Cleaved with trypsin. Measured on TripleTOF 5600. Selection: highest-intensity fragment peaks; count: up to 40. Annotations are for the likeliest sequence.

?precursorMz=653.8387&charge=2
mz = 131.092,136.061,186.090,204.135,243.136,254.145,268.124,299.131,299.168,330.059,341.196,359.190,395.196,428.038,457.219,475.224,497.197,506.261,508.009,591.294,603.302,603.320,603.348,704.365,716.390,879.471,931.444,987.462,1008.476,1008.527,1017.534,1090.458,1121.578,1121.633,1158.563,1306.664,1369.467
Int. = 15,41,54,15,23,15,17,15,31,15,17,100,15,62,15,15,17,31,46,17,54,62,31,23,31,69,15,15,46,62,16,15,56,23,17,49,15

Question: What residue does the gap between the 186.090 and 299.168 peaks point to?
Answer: A difference of 113.078 is observed; it matches leucine or isoleucine (L/I), residue mass 113.084.

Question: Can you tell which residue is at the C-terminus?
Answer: K = lysine.

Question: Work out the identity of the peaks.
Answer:
| m/z | ion |
|---|---|
| 359.190 | y3 +PDK |
| 506.261 | y4 +F |
| 603.320 | y5 +P |
| 716.390 | y6 +I |
| 879.471 | y7 +Y |
| 1121.578 | y9 +IE |
| 186.090 | b2 +GQ |
| 299.168 | b3 +I |
| 704.365 | b6 +EYI |
| 931.444 | b8-NH3 |
| 1306.664 | precursor |

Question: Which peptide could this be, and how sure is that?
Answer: GQIEYIPFPDK, confident, 99%

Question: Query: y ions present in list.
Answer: y3, y4, y5, y6, y7 and y9.

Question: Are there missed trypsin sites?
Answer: No site was missed.